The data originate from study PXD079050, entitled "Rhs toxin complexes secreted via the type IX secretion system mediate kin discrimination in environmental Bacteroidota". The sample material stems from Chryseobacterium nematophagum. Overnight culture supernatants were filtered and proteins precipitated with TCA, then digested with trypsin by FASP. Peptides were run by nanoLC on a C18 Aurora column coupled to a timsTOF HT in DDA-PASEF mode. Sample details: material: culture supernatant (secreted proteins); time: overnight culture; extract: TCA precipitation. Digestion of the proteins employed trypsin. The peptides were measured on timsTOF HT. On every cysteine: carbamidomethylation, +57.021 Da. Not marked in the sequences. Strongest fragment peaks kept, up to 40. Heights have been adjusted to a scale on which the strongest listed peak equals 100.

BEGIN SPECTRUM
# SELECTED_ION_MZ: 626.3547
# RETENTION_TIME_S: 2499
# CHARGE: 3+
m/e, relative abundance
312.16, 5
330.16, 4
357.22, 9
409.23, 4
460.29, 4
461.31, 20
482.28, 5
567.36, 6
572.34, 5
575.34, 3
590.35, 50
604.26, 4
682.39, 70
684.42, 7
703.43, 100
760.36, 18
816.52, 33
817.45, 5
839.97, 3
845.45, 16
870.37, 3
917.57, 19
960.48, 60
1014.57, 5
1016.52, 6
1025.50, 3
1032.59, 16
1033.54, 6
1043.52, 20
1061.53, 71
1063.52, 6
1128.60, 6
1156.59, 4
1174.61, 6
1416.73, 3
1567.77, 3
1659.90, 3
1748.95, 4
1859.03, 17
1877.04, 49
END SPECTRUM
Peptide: TVRPLDYDTILESVKK (confidence 99%)
Modifications: none
Formula: C84H141N21O27
Calculated monoisotopic mass: 1876.0306 Da
Precursor error: +6.2 ppm
Bonds covered: 9 of 15
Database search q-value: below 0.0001
Protein match: Pyruvate dehydrogenase complex E1 component subunit beta (D1631_06545, A0A3M7THD6)
Protein's organism: Chryseobacterium nematophagum
What each peak is:
703.43 y6
1061.53 b9
682.39 b6
960.48 b8
590.35 y5
1877.04 parent
816.52 y7
1043.52 b9-H2O
461.31 y4
917.57 y8
845.45 b7
1032.59 y9
357.22 b3
567.36 b5
1174.61 b10
1033.54 a9
817.45 a7
572.34 y5-H2O
482.28 int. RPLD
604.26 int. PLDYD
1156.59 b10-H2O
1659.90 y14-NH3
1416.73 b12